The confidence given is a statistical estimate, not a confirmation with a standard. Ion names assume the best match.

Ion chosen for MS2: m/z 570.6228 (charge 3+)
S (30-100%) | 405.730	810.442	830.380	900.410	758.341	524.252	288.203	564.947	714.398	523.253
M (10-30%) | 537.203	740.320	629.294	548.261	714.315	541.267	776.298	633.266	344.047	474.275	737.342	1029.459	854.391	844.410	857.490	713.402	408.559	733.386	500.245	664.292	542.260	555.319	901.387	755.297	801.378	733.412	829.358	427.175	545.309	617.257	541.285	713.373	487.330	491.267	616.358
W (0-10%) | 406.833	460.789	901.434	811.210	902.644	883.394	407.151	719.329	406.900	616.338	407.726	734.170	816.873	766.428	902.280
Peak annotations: 288.203 y(2), 405.730 y(8)++, 474.275 y(4), 500.245 b(5), 523.253 int PPAAAD, 541.285 y(11)++, 545.309 y(5), 564.947 parent-NH3+++, 616.338 y(6), 629.294 b(6), 713.402 y(7), 740.320 b(7)-H2O, 758.341 b(7), 801.378 a(8), 810.442 y(8), 829.358 b(8), 900.410 b(9)
Top hit: YPAPAEEAAPPAAADLR, probability 99%
Mods: none
Error: +2.6 ppm
Bond coverage: 10 of 16
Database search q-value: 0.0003
Source protein: Flagellar associated protein (CHLRE_14g614850v5, A0A2K3CXH6)
Residues: 1282-1298
Order not fixed by the main ion series: Y1-A5, A14-D15, L16-R17

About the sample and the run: The sample originates from Chlamydomonas reinhardtii. Sample details: material: purified mitochondria; extract: immunoprecipitation eluate. Proteolytic enzyme: trypsin. Mass spectrometer: Q Exactive.